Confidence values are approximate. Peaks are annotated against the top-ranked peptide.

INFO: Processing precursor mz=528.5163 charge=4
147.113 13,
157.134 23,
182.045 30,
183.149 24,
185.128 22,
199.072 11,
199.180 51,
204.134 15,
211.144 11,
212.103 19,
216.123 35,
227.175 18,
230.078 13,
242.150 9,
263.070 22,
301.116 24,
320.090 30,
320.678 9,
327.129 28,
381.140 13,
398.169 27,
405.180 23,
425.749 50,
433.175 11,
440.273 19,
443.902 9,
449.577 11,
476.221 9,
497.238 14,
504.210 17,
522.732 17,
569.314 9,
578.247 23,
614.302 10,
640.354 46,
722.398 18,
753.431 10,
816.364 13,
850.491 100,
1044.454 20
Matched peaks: 147.113 is y1, 199.072 is b2-CH4SO, 242.150 is internal-GIA, 263.070 is b2, 301.116 is internal-NDA, 320.090 is b3, 320.678 is y5^2, 327.129 is internal-PND, 398.169 is internal-PNDA, 405.180 is a4, 425.749 is y7^2, 433.175 is b4, 440.273 is y3, 449.577 is y12^3, 497.238 is internal-PNDAV, 504.210 is b5, 569.314 is y4, 640.354 is y5, 753.431 is y6, 850.491 is y7
Top candidate: DM[Oxidation]GIAFNPNDAVPIAEHRK [99%]
Elemental formula: C91H143N27O29S
Precursor mass error: +4.5 ppm
From protein: Nucleolar protein 16 (nol-16, Q94402)
Protein positions: 56-74
Organism: Caenorhabditis elegans
Order not shown by the fragments: D1-M2, F6-N7, P8-V12, H17-R18

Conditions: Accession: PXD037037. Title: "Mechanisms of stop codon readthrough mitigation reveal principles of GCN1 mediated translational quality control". The study covers Caenorhabditis elegans and Homo sapiens. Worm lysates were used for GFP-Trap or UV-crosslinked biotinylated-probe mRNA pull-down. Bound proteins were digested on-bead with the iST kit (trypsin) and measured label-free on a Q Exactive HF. The protease here was trypsin. The peptide ions were fragmented by HCD; the mass spectrometer was Q Exactive HF.